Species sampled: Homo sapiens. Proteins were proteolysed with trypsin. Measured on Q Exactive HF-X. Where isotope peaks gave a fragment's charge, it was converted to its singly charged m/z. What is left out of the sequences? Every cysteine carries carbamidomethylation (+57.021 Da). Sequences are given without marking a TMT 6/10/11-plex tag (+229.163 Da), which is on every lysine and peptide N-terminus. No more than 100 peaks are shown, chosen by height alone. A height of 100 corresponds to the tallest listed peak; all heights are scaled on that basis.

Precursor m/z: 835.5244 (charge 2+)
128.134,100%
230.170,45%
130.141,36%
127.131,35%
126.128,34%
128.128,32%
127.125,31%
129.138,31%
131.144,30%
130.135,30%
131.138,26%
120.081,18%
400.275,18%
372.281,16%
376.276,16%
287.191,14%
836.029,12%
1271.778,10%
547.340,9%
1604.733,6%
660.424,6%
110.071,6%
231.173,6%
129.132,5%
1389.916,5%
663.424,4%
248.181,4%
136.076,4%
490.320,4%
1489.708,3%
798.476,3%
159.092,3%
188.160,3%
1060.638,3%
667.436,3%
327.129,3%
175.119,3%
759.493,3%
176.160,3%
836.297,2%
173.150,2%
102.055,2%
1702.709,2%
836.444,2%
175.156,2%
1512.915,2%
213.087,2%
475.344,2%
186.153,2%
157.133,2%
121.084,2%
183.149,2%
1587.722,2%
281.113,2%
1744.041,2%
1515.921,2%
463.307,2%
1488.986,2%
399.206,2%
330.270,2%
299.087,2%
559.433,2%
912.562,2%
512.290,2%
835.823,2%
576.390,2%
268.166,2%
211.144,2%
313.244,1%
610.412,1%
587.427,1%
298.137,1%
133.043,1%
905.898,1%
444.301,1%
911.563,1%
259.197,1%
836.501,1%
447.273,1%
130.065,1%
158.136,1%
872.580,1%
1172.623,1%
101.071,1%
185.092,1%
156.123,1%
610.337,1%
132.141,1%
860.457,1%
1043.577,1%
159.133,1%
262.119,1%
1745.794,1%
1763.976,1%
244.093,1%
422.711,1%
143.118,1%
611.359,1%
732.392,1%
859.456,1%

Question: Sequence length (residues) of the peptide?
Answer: Its length is 12 residues.

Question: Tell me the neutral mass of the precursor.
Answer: 1669.034 Da; that is (m/z − 1.00728) times 2.

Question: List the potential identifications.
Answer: GIPIGMLVLGNK
Match probability: 99%
Runners-up: none found

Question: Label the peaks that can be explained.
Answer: reporter at 128.134, intact tag at 230.170, reporter at 130.141, reporter at 127.131, reporter at 126.128, reporter at 128.128, reporter at 127.125, reporter at 129.138, reporter at 131.144, reporter at 130.135, reporter at 131.138, b_2 at 400.275, a_2 at 372.281, y_1 at 376.276, b_1 at 287.191, y_3 at 547.340, y_4 at 660.424, intact tag isotope at 231.173, reporter at 129.132, y_2 at 490.320, b_6 at 798.476, y_8 at 1060.638, b_5 at 667.436, y_5 at 759.493, internal-PIGM at 399.206, internal-PIGML at 512.290, internal-PIG at 268.166, b_4 at 610.412, b_7 at 911.563, a_1 at 259.197, y_6 at 872.580, reporter isotope at 132.141, internal-PIGMLV at 611.359

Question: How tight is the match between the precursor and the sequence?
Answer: The deviation from the calculated m/z of 835.5256 is -1.4 ppm.

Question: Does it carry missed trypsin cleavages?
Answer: No missed sites.

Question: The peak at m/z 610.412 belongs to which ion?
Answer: The signal at m/z 610.412 is annotated b_4: the first 4 residues (GIPI), charge 1+.